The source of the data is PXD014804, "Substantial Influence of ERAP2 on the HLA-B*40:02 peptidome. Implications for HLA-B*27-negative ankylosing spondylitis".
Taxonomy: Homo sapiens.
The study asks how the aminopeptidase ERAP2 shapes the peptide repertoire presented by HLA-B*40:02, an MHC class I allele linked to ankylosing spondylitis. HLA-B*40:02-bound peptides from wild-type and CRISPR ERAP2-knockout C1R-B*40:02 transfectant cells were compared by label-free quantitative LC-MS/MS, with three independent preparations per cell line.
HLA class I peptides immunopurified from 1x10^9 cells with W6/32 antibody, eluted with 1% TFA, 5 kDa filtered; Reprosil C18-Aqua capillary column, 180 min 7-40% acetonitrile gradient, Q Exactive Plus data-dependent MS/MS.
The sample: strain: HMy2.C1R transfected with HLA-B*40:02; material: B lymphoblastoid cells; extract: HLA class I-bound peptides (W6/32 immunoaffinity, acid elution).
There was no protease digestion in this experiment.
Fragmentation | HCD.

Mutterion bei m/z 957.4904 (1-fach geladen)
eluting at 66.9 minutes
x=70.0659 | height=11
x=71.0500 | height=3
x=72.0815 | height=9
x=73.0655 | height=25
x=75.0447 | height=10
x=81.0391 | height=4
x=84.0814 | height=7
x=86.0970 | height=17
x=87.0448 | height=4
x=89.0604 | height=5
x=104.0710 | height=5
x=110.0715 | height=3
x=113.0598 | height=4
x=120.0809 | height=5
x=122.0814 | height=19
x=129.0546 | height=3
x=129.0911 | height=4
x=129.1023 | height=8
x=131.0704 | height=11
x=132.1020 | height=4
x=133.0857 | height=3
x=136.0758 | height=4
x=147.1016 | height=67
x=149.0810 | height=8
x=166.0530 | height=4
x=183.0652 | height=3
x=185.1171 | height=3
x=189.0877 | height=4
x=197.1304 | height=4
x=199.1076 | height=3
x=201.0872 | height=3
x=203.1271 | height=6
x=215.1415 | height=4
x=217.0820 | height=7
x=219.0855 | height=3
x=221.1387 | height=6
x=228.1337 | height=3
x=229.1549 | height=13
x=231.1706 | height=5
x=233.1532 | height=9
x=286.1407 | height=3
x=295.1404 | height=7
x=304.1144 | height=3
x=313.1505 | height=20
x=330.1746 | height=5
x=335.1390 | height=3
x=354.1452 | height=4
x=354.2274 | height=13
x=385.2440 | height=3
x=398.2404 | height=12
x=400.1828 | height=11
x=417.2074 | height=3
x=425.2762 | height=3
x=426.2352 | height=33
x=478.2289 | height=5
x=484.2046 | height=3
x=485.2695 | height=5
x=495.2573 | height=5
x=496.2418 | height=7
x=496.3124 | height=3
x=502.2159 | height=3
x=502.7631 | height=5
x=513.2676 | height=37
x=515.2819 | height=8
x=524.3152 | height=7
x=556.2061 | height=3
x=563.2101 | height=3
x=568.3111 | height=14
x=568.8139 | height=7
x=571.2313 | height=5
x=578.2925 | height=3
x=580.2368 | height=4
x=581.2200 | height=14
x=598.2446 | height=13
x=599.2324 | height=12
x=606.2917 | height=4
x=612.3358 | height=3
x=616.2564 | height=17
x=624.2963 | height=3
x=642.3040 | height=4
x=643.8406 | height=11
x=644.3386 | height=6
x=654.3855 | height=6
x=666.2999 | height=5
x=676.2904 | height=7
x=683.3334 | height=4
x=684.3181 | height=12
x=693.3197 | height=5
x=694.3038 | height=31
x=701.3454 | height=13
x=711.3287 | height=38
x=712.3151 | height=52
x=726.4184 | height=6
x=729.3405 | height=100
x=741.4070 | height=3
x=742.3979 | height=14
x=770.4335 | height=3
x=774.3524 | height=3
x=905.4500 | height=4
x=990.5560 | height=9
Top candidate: SESPTNIPL, 99%
PTMs: none | Calculated monoisotopic mass: 956.4815 Da | Error: +1.7 ppm | Share of listed intensity explained: 40% | Species: Homo sapiens | Precursor neutral mass: 956.483 Da
Peak identities:
* 70.0659 = P immonium
* 86.0970 = L/I immonium
* 132.1020 = y1
* 189.0877 = a2
* 217.0820 = b2
* 229.1549 = y2
* 286.1407 = internal-SPT
* 295.1404 = internal-PTN-H2O
* 304.1144 = b3
* 313.1505 = internal-PTN
* 400.1828 = internal-SPTN
* 426.2352 = internal-PTNI
* 484.2046 = b5-H2O
* 502.2159 = b5
* 598.2446 = b6-H2O
* 599.2324 = b6-NH3
* 616.2564 = b6
* 654.3855 = y6
* 701.3454 = a7
* 711.3287 = b7-H2O
* 712.3151 = b7-NH3
* 729.3405 = b7
* 741.4070 = y7